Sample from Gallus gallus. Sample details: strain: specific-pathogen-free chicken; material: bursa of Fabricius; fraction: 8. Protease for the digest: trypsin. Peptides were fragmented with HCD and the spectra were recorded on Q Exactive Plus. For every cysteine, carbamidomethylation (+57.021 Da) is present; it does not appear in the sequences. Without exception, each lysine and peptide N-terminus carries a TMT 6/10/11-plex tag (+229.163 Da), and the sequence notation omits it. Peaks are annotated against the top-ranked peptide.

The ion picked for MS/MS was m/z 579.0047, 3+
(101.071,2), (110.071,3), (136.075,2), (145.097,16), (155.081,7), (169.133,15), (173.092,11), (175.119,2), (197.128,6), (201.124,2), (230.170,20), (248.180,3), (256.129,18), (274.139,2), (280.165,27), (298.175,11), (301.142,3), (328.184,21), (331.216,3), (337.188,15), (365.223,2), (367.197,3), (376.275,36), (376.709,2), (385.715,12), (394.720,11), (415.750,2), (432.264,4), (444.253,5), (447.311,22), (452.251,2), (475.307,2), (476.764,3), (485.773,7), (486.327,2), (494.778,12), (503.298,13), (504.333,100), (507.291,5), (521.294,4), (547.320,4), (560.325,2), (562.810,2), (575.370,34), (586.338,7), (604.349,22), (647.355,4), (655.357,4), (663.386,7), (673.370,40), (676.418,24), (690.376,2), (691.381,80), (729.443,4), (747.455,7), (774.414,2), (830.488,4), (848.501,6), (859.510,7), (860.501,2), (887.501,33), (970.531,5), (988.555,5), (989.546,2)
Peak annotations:
376.275 y1 +K
447.311 y2 +A
504.333 y3 +G
575.370 y4 +A
676.418 y5 +T
747.455 y6 +A
848.501 y7 +T
331.216 b1 +T
432.264 b2 +T
503.298 b3 +A
604.349 b4 +T
691.381 b5 +S
887.501 b7 +PV
988.555 b8 +T
729.443 y6-H2O
365.223 y6-H2O++
830.488 y7-H2O
415.750 y7-H2O++
586.338 b4-H2O
673.370 b5-H2O
970.531 b8-H2O
475.307 a3
663.386 a5
859.510 a7
145.097 TA-CO internal
155.081 TA-H2O internal
169.133 PV-CO internal
173.092 TA internal
197.128 PV internal
201.124 VT internal
256.129 TAT-H2O internal
274.139 TAT internal
280.165 PVT-H2O internal
298.175 PVT internal
230.170 cleaved tag
Proposed peptide: TTATSPVTATAGAK (0.99)
Elemental formula: C69[13C]8H133N17[15N]2O25
Explained intensity: 81%
Backbone bonds with an ion: 12 of 13
From protein: Microtubule-associated protein (MAP4, A0A8V1A3F3)
Residues: 725-738
Organism: Gallus gallus